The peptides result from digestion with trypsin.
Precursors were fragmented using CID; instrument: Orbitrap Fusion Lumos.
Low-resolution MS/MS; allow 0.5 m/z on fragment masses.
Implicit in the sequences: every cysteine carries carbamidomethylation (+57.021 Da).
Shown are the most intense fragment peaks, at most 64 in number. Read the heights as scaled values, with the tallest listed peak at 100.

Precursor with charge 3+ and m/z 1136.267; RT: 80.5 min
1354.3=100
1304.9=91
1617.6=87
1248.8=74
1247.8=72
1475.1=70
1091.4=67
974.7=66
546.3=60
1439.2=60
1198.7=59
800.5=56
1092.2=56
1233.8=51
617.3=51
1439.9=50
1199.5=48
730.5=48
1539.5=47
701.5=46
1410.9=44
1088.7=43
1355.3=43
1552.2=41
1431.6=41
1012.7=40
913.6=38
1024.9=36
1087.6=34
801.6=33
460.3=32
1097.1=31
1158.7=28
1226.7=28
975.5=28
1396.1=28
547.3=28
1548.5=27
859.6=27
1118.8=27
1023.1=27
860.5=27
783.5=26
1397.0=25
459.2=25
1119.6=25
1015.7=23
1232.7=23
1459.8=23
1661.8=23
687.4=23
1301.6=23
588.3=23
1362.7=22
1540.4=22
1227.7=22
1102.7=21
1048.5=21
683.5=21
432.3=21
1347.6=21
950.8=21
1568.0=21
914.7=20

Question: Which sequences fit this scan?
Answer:
1) LAGAFAGIVLVDVPADHVSDLSTALDELASQGVR	99%

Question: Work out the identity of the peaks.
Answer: 432.3 a5; 459.2 y4; 460.3 b5; 546.3 y5; 547.3 y5 isotope; 588.3 b7; 617.3 y6; 683.5 b8-H2O; 701.5 b8; 730.5 y7; 783.5 b9-NH3; 800.5 b9; 801.6 b9 isotope; 859.6 y8; 913.6 b10; 914.7 b10 isotope; 974.7 b20++ or y9; 1012.7 b11; 1087.6 y10; 1091.4 y21++; 1158.7 y11; 1226.7 b13; 1227.7 b13 isotope; 1247.8 y24++; 1396.1 b28++; 1431.6 b29++; 1439.2 y28++; 1459.8 y14; 1475.1 b30++; 1661.8 y16

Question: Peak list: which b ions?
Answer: b5, b7, b8, b9, b10, b11, b13, b28, b29 and b30.

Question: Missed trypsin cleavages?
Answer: No missed cleavages.